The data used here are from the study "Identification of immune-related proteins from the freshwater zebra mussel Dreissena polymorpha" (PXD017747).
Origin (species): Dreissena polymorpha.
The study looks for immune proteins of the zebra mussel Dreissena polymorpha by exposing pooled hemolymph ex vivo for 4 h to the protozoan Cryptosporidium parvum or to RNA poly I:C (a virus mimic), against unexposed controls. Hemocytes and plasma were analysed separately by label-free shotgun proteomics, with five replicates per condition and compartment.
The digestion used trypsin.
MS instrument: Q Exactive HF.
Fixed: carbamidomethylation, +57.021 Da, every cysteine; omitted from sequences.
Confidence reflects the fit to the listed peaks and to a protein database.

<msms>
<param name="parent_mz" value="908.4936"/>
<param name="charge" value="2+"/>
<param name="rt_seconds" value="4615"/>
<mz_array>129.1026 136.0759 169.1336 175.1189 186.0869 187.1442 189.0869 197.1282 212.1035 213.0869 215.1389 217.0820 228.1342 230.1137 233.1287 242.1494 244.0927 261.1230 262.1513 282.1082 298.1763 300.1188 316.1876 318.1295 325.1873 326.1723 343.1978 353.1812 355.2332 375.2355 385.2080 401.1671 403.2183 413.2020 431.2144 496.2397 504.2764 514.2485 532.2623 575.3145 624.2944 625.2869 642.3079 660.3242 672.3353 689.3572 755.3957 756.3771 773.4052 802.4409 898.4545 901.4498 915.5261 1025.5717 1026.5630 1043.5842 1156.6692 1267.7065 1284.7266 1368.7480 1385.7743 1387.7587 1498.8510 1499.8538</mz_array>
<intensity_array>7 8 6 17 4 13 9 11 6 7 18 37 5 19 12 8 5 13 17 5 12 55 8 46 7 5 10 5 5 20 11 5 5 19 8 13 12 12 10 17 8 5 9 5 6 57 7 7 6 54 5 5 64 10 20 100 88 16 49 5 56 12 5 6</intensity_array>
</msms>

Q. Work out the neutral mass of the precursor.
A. Neutral mass: 1814.973 Da; formula: (m/z − 1.00728) × 2.

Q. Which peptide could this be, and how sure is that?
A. SETLTQLQLINAEIN[+0.9840]K [95%]

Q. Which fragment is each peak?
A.
129.10: y1-18
186.09: internal NA
187.14: internal TL-28
189.09: a2
197.13: internal TL-18
212.10: internal TQ-18
215.14: internal TL
217.08: b2
228.13: internal IN
230.11: internal TQ
242.15: internal QL
298.18: internal TLT-18
300.12: b3-18
316.19: internal TLT
318.13: b3
325.19: internal LTQ-18
343.20: internal LTQ
413.20: b4-18
431.21: b4
504.28: y4
514.25: b5-18
532.26: b5
575.31: y5
642.31: b6-18
660.32: b6
672.34: y6-17
689.36: y6
755.40: b7-18
756.38: b7-17
773.41: b7
802.44: y7
901.45: b8
915.53: y8
1025.57: y9-18
1026.56: y9-17
1043.58: y9
1156.67: y10
1267.71: y11-17
1284.73: y11
1368.75: y12-17
1385.77: y12
1498.85: y13
1499.85: y13+i

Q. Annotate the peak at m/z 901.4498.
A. The annotation at m/z 901.4498 is b8, which stands for the first 8 residues (SETLTQLQ), charge 1+.

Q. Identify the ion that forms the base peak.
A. m/z 1043.5842 is due to y9, that is, the last 9 residues (QLINAEINK), charge 1+.

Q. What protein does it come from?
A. C-type lectin domain-containing protein (DPMN_100949, A0A9D4LK64), residues 135 to 150.

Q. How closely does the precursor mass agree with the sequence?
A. The error is +5.6 ppm, given a calculated m/z of 908.4886.